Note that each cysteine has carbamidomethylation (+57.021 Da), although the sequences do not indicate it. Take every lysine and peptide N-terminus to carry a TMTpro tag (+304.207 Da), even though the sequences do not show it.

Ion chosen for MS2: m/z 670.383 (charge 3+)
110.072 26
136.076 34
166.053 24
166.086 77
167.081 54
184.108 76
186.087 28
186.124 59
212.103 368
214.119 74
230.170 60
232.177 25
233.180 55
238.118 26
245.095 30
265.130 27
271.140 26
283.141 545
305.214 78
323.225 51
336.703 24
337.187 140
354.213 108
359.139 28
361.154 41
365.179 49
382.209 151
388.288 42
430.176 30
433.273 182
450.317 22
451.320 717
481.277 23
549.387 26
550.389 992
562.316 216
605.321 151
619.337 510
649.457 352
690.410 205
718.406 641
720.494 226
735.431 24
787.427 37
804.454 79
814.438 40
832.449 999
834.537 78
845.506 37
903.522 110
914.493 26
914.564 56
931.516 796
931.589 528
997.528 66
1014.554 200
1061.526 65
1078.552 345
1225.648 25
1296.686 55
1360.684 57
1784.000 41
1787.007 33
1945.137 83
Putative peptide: QEGVNVM[Oxidation]PNAVVK
Estimated confidence: almost certain
Explained intensity: 87%; Cleavages seen: 12 of 12; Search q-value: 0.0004; Protein match: Apoptosis-inducing factor 1, mitochondrial (AIFM1, A0A9F2WLA6); Residues: 304-316; Precursor neutral mass: 2008.127 Da; Order not fixed by the main ion series: none
Peaks accounted for:
110.072 26 ?
136.076 34 ?
166.053 24 ?
166.086 77 ?
167.081 54 ?
184.108 76 int(PN-28)
186.087 28 int(NA)
186.124 59 int(VN-28)
212.103 368 int(PN)
214.119 74 int(VN)
230.170 60 ?
232.177 25 ?
233.180 55 ?
238.118 26 ?
245.095 30 int(M[Oxidation]P)
265.130 27 ?
271.140 26 int(GVN)
283.141 545 int(PNA)
305.214 78 whole tag
323.225 51 ?
336.703 24 ?
337.187 140 ?
354.213 108 ?
359.139 28 int(M[Oxidation]PN)
361.154 41 int(NVM[Oxidation])
365.179 49 ?
382.209 151 int(PNAV)
388.288 42 ?
430.176 30 int(M[Oxidation]PNA)
433.273 182 b1
450.317 22 ?
451.320 717 y1
481.277 23 int(PNAVV)
549.387 26 ?
550.389 992 y2
562.316 216 b2
605.321 151 ?
619.337 510 b3
649.457 352 y3
690.410 205 a4
718.406 641 b4
720.494 226 y4
735.431 24 ?
787.427 37 ?
804.454 79 a5
814.438 40 b5-18
832.449 999 b5
834.537 78 y5
845.506 37 ?
903.522 110 a6
914.493 26 b6-17
914.564 56 y6-17
931.516 796 b6
931.589 528 y6
997.528 66 ?
1014.554 200 b7-64
1061.526 65 b7-17
1078.552 345 b7
1225.648 25 b9-64
1296.686 55 b10-64
1360.684 57 b10
1784.000 41 ?
1787.007 33 ?
1945.137 83 ?

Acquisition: Material from Python bivittatus was analysed. Conditions of this sample: material: heart ventricle tissue; mixed: pooled feeding timepoints (TMT multiplex). Protease: trypsin. Instrument of acquisition: Q Exactive HF-X. Multiply charged fragments may be listed at their singly charged m/z, since the data were charge-deconvoluted.